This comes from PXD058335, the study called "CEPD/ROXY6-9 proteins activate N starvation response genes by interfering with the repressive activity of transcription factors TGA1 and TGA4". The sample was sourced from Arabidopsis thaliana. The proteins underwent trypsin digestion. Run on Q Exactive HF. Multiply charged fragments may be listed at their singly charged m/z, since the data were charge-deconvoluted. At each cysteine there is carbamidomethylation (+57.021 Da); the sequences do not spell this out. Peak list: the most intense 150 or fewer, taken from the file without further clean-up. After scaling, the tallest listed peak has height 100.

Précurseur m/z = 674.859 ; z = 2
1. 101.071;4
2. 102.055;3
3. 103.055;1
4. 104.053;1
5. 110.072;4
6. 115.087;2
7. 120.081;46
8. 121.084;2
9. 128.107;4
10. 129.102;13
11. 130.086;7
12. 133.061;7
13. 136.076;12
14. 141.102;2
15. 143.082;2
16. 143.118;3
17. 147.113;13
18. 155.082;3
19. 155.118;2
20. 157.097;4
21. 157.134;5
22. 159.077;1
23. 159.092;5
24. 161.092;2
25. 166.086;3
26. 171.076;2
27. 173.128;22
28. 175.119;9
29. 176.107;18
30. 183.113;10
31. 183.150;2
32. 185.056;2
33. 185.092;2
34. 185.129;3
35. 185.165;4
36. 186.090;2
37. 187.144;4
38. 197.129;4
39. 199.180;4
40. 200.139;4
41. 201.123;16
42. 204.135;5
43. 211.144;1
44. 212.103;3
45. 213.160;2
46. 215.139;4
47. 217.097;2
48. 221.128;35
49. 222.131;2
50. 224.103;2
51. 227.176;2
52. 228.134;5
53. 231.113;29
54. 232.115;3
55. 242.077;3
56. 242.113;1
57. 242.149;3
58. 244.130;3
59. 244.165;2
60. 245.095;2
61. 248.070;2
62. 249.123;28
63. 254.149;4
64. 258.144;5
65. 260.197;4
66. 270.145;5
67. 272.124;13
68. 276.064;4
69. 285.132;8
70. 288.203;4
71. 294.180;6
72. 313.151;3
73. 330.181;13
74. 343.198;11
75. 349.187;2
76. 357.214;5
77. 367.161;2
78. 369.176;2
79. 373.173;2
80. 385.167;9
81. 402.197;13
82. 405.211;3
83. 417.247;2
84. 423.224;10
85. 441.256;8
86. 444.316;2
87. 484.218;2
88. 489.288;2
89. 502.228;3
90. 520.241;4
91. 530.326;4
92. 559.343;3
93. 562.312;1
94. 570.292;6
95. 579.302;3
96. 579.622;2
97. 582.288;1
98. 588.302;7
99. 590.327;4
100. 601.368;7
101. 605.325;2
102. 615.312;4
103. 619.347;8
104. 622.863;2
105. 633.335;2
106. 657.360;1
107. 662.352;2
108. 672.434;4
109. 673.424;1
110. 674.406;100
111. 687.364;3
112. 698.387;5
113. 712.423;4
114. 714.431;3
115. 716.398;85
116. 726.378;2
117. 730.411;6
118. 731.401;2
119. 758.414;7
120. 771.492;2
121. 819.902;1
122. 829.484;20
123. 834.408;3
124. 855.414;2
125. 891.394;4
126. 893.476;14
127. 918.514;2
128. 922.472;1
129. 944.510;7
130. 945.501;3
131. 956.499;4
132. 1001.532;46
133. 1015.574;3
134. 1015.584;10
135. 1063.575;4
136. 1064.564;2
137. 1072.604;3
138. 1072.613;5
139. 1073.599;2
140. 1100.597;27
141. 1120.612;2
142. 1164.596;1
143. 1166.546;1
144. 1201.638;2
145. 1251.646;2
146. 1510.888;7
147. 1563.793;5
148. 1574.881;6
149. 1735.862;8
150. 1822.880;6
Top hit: FTVGDLPPVFEK
Confidence: 0.99
Calculated monoisotopic mass: 1347.7075 Da
Measured neutral mass: 1347.703 Da
Order taken from the database: P8-V9, F10-E11
Matched peaks:
| m/z | ion |
|---|---|
| 716.398 | y6 |
| 120.081 | Imm-F |
| 1001.532 | y9 |
| 221.128 | a2 |
| 231.113 | b2-H2O |
| 249.123 | b2 |
| 1100.597 | y10 |
| 173.128 | int. TV-CO |
| 829.484 | y7 |
| 201.123 | int. TV |
| 330.181 | b3-H2O |
| 129.102 | y1-H2O |
| 272.124 | int. VGD |
| 147.113 | y1 |
| 183.113 | int. TV-H2O |
| 423.224 | y3 |
| 619.347 | y5 |
| 130.086 | y1-NH3 |
| 944.510 | y8 |
| 570.292 | int. PPVFE |
| 294.180 | int. PPV |
| 258.144 | y2-H2O |
| 698.387 | y6-H2O |
| 615.312 | b6-H2O |
| 157.097 | int. VG |
| 520.241 | b5 |
| 197.129 | int. PV |
| 232.115 | b2-H2O M+1 |
| 502.228 | b5-H2O |
| 405.211 | b4 |
| 102.055 | Imm-E |
| 121.084 | Imm-F M+1 |
| 373.173 | int. TVGD |
| 1201.638 | y11 |
| 183.150 | int. LP-CO |
| 222.131 | a2 M+1 |
| 211.144 | int. LP |